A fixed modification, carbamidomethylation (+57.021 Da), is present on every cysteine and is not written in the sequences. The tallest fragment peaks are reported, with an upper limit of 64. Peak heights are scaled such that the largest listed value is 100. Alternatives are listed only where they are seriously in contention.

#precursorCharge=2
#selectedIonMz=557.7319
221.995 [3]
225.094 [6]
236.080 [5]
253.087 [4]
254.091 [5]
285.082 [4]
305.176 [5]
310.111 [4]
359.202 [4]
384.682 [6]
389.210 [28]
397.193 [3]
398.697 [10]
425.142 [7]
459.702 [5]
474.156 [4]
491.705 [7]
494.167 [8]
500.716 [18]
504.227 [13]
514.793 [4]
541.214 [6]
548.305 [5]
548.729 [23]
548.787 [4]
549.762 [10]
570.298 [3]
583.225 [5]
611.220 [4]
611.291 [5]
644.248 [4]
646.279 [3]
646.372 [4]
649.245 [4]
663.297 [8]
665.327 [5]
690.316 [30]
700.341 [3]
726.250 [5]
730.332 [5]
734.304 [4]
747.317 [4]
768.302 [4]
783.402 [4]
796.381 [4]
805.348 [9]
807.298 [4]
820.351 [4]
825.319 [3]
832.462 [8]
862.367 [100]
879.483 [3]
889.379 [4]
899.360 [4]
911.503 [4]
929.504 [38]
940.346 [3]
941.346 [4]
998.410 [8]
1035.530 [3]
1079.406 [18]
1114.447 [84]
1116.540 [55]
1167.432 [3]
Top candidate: DHGDWDVDR
Estimated probability: 0.99
Modifications: none; Molecular formula: C46H63N15O18; Mass error: +1.5 ppm; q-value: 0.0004; From protein: Protein CREG1 (Creg1, O88668); Neutral mass: 1113.449 Da
Peaks accounted for: {"310.11": "b3+", "389.21": "y3+", "425.14": "b4+", "491.71": "y8-NH3++", "548.73": "p-H2O++", "583.23": "a5+", "611.22": "b5+", "690.32": "y5+", "726.25": "b6+", "805.35": "y6+", "807.30": "b7-H2O+", "825.32": "b7+", "862.37": "y7+", "940.35": "b8+", "941.35": "b8+ iso1"}

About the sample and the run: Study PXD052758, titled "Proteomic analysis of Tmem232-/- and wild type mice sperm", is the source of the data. Organism of origin: Mus musculus. Sample details: material: sperm from caudal epididymis; time: 8 weeks old; multiplexed genotypes: Tmem232 knockout and wild type. Proteolysis was carried out with trypsin. Acquired on timsTOF Pro. Peaks come from MaxQuant's processed lists, in which most multiply charged fragments are given as 1+.